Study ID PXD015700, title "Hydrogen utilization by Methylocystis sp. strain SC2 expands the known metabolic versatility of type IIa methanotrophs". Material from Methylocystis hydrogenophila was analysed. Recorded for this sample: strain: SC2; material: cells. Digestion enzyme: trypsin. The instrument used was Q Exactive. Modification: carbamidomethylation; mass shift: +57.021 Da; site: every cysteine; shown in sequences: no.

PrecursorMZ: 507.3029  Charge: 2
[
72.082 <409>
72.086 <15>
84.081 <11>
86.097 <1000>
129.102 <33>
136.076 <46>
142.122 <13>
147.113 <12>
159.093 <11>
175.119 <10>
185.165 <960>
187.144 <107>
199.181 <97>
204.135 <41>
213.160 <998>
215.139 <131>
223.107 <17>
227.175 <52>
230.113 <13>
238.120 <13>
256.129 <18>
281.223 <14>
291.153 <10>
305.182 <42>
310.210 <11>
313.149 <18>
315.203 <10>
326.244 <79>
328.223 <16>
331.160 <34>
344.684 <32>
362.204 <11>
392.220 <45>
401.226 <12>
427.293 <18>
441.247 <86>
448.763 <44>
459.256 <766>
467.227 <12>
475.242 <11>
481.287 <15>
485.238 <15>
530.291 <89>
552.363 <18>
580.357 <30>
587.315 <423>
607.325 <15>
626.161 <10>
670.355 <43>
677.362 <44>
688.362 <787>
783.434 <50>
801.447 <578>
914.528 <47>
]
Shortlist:
* VLITGAPGTGK	confident, 99%
PTMs: none
Calculated mass: 1012.5917 Da
Precursor error: -0.4 ppm
Explained intensity: 95%
Bonds covered: 10 of 10
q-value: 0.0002
Precursor neutral mass: 1012.591 Da
Peak assignments:
- 86.097: imm. L/I
- 213.160: b_2
- 185.165: a_2
- 688.362: y_8
- 459.256: y_5
- 801.447: y_9
- 587.315: y_7
- 72.082: imm. V
- 215.139: internal-IT
- 187.144: internal-IT-CO
- 199.181: internal-LI-CO
- 530.291: y_6
- 441.247: y_5-H2O
- 326.244: b_3
- 227.175: internal-LI
- 783.434: y_9-H2O
- 914.528: y_10
- 392.220: y_9-H2O²⁺
- 448.763: y_10-H2O²⁺
- 670.355: y_8-H2O
- 305.182: y_3
- 204.135: y_2
- 129.102: y_1-H2O
- 344.684: y_8²⁺
- 427.293: b_4
- 256.129: internal-PGT
- 313.149: internal-PGTG
- 328.223: internal-LIT
- 238.120: internal-PGT-H2O
- 230.113: internal-TGA
- 147.113: y_1
- 401.226: y_9²⁺
- 362.204: y_4
- 310.210: internal-LIT-H2O
- 84.081: imm. K-NH3